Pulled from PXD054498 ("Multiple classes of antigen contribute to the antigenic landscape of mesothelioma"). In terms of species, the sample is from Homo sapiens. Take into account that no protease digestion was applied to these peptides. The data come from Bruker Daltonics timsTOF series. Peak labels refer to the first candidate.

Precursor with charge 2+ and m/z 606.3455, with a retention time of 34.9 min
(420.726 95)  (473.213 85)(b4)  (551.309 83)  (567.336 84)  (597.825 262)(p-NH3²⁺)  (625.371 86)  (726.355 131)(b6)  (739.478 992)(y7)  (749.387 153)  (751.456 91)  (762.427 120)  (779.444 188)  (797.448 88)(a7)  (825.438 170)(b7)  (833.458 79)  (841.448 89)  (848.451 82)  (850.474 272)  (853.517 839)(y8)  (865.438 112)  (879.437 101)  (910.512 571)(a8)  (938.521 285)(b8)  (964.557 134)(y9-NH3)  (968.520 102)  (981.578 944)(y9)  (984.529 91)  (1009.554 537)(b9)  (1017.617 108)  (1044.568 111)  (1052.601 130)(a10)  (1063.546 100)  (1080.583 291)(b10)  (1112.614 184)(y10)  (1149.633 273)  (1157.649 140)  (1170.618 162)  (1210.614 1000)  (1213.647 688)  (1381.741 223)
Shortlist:
  VMQNPRVLAAL, 99%
Mods: none | Calculated mass: 1210.6856 Da | Mass error: -7.6 ppm | From protein: Nucleosome assembly protein 1-like 4 (NAP1L4, Q99733) | Species: Homo sapiens | Neutral mass: 1210.676 Da | Order not shown by the fragments: P5-R6